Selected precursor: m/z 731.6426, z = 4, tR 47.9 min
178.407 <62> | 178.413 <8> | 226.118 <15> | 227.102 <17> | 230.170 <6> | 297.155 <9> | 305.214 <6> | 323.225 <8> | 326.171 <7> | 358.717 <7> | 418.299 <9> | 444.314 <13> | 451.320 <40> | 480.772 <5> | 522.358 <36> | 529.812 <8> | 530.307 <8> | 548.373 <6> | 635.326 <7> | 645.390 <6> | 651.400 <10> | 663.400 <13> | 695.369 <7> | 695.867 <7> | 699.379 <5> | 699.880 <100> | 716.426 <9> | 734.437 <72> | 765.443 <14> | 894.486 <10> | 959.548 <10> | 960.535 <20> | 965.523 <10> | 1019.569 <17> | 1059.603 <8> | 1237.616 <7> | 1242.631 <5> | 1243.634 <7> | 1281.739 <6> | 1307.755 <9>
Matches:
#1 (tmtpro)-LGSTAPQ(deam)VLSTSSPAQQAENEAK(tmtpro) (prob. 95%)
Modifications: a TMTpro tag on the N-terminus, deamidation on Q7 and a TMTpro tag on K23; Theoretical neutral mass: 2922.5431 Da; Mass error: -0.6 ppm; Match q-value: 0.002; Species: Homo sapiens; Precursor neutral mass: 2922.541 Da
Identified fragments:
734.437 → b5
451.320 → y1
522.358 → y2
960.535 → b7
227.102 → PQ(deam) internal
765.443 → y4
663.400 → b4
651.400 → y3
965.523 → y6
894.486 → y5
716.426 → b5-H2O
297.155 → PAQ internal
418.299 → b1
1059.603 → b8
326.171 → PQ(deam)V internal
695.867 → y10(2+) isotope
695.369 → y10(2+)
645.390 → b4-H2O
305.214 → whole tag

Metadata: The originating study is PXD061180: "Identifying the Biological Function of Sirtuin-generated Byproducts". Organism of origin: Homo sapiens. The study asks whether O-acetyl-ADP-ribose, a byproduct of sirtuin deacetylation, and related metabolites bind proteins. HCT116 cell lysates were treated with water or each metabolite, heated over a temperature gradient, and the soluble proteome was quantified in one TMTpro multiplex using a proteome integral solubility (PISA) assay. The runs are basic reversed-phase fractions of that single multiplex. Conditions of this sample: strain: HCT116; material: cell lysate; extract: soluble fraction after 48-58 °C heat gradient; multiplexed treatments: water control, O-acetyl-ADP-ribose, ADP-ribose, nicotinamide, NAD, AMP (1 mM each). Proteins were digested with trypsin. Instrument used: Orbitrap Fusion Lumos. Fragmentation used: HCD.